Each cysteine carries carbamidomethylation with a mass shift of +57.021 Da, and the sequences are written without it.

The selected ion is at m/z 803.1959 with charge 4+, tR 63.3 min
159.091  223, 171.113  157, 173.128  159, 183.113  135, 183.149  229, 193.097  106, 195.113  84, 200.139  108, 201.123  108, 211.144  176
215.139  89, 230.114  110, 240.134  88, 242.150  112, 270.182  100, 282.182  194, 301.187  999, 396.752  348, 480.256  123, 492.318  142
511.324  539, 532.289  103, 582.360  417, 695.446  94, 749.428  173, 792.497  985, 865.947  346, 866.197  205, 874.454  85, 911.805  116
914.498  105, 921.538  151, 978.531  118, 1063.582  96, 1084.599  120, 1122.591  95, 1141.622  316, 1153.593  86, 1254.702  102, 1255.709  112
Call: LGVSAALHPFEYSKTLIQLGYEPIAPLPGK, probability 0.90
Calculated monoisotopic mass: 3208.7536 Da
Error: +0.3 ppm
Matched intensity: 75%
Bonds covered: 14 of 29
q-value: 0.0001
From protein: LD43650p (Mtch, Q9V3Y4)
Residues: 25-54
Protein's organism: Drosophila melanogaster
Precursor neutral mass: 3208.754 Da
Order not fixed by the main ion series: L1-G2, S4-H8, P9-E11, Y12-I17, P26-L27, P28-K30
Fragment assignments: 171.113 b(2); 183.149 internal PI-CO; 211.144 internal PI; 215.139 internal TL; 230.114 internal SAA; 242.150 internal IQ; 270.182 b(3); 282.182 internal PIA; 301.187 y(3); 396.752 y(8)^2; 492.318 internal PIAPL; 511.324 y(5); 582.360 y(6); 695.446 y(7); 749.428 b(8); 792.497 y(8); 914.498 b(17)^2; 921.538 y(9); 978.531 b(18)^2; 1063.582 b(20)^2; 1084.599 y(10); 1122.591 b(11); 1141.622 y(11); 1254.702 y(12); 1255.709 y(12) iso1

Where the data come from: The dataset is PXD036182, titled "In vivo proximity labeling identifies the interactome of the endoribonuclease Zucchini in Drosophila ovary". Sample source (organism): Drosophila melanogaster. Digestion enzyme: trypsin. Instrument: Orbitrap Eclipse (fragmentation by HCD).